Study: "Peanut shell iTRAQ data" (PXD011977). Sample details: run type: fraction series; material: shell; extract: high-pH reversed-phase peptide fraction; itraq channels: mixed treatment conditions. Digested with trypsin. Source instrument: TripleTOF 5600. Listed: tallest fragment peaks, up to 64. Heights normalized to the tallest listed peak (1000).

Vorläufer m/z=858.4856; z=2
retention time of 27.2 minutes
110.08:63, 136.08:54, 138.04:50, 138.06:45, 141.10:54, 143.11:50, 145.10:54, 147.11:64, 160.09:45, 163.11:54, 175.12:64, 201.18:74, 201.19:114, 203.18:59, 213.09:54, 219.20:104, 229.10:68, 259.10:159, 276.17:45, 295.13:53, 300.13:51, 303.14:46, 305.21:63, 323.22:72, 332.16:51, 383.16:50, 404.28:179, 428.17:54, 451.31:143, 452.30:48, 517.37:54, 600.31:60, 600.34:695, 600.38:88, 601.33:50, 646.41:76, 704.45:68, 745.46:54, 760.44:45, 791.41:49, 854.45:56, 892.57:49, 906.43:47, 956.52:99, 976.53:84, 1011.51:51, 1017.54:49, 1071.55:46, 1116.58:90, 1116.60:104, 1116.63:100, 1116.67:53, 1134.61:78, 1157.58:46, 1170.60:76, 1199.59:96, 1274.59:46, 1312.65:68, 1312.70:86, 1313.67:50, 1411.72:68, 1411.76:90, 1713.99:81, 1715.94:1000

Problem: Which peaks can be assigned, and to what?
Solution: y1 175.12, y5 600.34, y9 956.52, y11 1199.59, y11²⁺ 600.31, y12 1312.70, b1 404.28, b2 517.37, b3 646.41, b4 760.44, b8 1116.63, b11-NH3 1411.72, intact tag 305.21

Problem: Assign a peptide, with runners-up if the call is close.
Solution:
* [+304.2054]-VLENLGADPTNIR, probability 99%

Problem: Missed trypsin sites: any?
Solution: No missed sites.

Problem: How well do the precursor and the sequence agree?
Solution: A theoretical m/z of 858.4833 puts the error at +2.7 ppm.

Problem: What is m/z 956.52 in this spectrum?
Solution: m/z 956.52 is assigned as y9, that is, the last 9 residues (LGADPTNIR), charge 1+.